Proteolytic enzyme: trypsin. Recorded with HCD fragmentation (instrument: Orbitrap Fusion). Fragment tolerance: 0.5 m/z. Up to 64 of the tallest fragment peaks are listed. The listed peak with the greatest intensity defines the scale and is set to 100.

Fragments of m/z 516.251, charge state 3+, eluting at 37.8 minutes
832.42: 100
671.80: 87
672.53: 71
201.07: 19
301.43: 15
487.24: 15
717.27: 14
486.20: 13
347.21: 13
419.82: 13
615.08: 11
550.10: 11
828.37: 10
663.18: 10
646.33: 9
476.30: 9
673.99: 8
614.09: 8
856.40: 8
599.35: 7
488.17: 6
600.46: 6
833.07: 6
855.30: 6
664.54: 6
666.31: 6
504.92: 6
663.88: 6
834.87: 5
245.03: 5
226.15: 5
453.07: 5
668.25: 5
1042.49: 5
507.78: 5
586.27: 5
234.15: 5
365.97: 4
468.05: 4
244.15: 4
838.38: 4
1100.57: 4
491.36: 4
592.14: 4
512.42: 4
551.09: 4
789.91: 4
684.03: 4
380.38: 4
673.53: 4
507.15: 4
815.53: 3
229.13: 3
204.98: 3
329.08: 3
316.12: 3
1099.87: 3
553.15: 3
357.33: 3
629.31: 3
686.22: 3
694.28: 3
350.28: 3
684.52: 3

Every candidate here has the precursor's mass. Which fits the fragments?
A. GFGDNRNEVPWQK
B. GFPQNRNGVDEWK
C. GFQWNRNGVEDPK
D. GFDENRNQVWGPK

D, i.e. GFDENRNQVWGPK. b and y ions matched to peaks: 5 for A, 4 for B, 5 for C and 11 for D.

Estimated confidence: secure
Explained peaks: 301.43 [y3 +GPK] | 487.24 [y4 +W] | 586.27 [y5 +V] | 828.37 [y7 +NQ] | 550.10 [y9²⁺ +NR] | 671.80 [y11²⁺ +DE] | 204.98 [b2 +GF] | 226.15 [y2-H2O] | 663.18 [y11-H2O²⁺ or y11-NH3²⁺] | 488.17 [y4 isotope]